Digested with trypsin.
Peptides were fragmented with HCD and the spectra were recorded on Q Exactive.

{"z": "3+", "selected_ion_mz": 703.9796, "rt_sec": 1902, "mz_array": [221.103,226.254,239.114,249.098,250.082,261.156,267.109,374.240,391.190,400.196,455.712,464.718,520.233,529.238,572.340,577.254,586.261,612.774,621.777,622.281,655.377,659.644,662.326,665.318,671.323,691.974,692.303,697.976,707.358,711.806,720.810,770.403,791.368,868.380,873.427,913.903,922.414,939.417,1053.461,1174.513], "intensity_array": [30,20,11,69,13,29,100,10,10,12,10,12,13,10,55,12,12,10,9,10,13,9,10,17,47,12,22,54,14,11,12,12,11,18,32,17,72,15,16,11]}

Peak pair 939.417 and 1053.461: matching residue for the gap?
Gap: 114.044 | Match: asparagine (N) | Residue mass: 114.043

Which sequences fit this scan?
EHPGHLQEENADT(+79.97)PTLNK
Confidence: very strong

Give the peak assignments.
261.156  y2+
374.240  y3+
572.340  y5+
868.380  y7+
939.417  y8+
1053.461  y9+
922.414  y16++
267.109  b2+
671.323  b6+
400.196  b7++
464.718  b8++
529.238  b9++
586.261  b10++
621.777  b11++
655.377  y6-H3PO4+
770.403  y7-H3PO4+
873.427  y16-H3PO4++
913.903  y16-NH3++
249.098  b2-H2O+
391.190  b7-H2O++
455.712  b8-H2O++
520.233  b9-H2O++
577.254  b10-H2O++
612.774  b11-H2O++
720.810  b13-H3PO4++
239.114  a2+
697.976  parent-H2O+++
662.326  int(PGHLQE)
622.281  b11++ isotope

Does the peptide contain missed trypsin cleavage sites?
Missed sites: 0.